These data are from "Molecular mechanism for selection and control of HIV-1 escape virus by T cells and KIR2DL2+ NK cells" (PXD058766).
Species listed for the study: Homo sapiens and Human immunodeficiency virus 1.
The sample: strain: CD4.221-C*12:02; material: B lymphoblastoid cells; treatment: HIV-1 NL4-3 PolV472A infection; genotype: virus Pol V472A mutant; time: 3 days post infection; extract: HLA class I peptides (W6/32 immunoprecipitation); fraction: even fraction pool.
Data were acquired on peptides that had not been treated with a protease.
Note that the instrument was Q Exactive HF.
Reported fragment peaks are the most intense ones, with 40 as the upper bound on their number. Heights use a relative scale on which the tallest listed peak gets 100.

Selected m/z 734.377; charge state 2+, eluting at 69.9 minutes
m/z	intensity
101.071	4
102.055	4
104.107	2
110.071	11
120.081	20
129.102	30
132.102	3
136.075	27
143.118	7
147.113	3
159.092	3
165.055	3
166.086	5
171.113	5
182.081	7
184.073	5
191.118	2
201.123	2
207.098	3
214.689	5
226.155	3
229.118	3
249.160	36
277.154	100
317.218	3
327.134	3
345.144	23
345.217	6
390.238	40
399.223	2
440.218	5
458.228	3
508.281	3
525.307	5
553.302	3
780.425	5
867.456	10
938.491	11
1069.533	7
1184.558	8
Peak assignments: 147.113 y1 +K; 317.218 y3 +GI; 780.425 y7; 867.456 y8 +S; 938.491 y9 +A; 1069.533 y10 +M; 1184.558 y11 +D; 171.113 b2 +GI; 399.223 b4 +ID; 129.102 y1-H2O; 143.118 a2; 101.071 Q immonium; 120.081 F immonium
Match: GIIDMASSTFQGIK
Posterior probability: 0.99
Molecular formula: C64H106N16O21S; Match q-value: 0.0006; Protein: Intermembrane lipid transfer protein VPS13A (VPS13A, Q96RL7); Position in protein: 3012-3025; Neutral mass: 1466.739 Da